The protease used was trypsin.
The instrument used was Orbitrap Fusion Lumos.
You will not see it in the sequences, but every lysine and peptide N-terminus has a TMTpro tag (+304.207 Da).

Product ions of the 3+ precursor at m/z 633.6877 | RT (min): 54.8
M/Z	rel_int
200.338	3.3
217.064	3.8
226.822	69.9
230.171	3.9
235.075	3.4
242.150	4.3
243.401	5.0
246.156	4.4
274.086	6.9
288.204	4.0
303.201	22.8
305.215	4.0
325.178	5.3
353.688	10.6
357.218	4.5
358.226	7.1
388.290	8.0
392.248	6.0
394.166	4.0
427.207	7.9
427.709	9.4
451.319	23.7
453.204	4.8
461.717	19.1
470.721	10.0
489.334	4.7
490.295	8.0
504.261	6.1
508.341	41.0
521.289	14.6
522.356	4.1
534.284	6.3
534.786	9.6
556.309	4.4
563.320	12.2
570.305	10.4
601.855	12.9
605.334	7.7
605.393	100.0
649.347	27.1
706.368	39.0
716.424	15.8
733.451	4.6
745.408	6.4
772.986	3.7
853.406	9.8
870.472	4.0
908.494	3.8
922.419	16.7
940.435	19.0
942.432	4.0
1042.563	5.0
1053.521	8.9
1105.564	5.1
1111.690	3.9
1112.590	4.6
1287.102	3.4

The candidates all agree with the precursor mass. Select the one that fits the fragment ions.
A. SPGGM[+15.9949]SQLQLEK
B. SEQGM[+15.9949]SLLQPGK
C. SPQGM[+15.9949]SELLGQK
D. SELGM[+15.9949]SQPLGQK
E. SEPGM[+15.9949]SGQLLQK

B. b and y ions matched to peaks: 2 for A, 12 for B, 2 for C, 4 for D and 3 for E.

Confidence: 99%
Fragment ions:
- y1, 451.319
- y2, 508.341
- y3, 605.393
- y3^2, 303.201
- y4, 733.451
- b1, 392.248
- b2, 521.289
- b3, 649.347
- b4, 706.368
- b5, 853.406
- b6, 940.435
- b7, 1053.521
- y4-NH3, 716.424
- y11-H2O^2, 745.408
- b6-H2O, 922.419
- int M[+15.9949]S-H2O, 217.064
- int M[+15.9949]S, 235.075
- int LQ, 242.150
- whole tag, 305.215